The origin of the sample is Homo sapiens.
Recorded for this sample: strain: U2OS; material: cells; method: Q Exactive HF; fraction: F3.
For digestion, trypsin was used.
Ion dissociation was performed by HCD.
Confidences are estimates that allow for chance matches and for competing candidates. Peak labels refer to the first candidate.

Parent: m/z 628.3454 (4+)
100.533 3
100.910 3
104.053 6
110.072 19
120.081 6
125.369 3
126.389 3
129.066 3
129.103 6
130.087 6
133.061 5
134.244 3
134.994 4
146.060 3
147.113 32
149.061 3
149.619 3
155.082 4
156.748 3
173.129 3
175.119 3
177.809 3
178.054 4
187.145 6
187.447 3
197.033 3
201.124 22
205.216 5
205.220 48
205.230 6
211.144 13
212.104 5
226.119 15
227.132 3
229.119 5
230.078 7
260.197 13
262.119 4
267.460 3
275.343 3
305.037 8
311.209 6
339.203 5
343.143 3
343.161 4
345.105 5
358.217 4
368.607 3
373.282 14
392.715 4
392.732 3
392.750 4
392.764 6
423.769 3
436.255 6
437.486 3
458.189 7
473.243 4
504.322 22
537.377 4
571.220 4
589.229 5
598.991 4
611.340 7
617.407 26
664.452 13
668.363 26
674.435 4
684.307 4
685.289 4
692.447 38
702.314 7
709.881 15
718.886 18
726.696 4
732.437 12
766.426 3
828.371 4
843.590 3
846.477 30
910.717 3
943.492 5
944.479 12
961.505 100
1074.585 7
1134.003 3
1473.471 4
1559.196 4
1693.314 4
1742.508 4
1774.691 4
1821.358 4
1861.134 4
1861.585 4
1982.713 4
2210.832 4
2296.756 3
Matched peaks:
147.113 → y1
260.197 → y2
373.282 → y3
187.145 → y3 2+
504.322 → y4
617.407 → y5
732.437 → y6
846.477 → y7
961.505 → y8
1074.585 → y9
668.363 → b10 2+
718.886 → b11 2+
129.103 → y1-H2O
130.087 → y1-NH3
943.492 → y8-H2O
944.479 → y8-NH3
709.881 → b11-H2O 2+
766.426 → b12-H2O 2+
201.124 → int(LD-CO)
229.119 → int(LD)
230.078 → int(DN)
343.161 → int(LDN)
345.105 → int(DND)
358.217 → int(IML)
458.189 → int(LDND)
473.243 → int(DIML)
104.053 → immonium M
110.072 → immonium H
Call: (+42.01)-IIRHPKYNRDTLDNDIMLIK (prob. 99%)
Elemental formula: C111H184N32O32S
Precursor error: +2.0 ppm
Intensity explained: 53%
Backbone bonds with an ion: 10 of 19
Observed mass: 2509.352 Da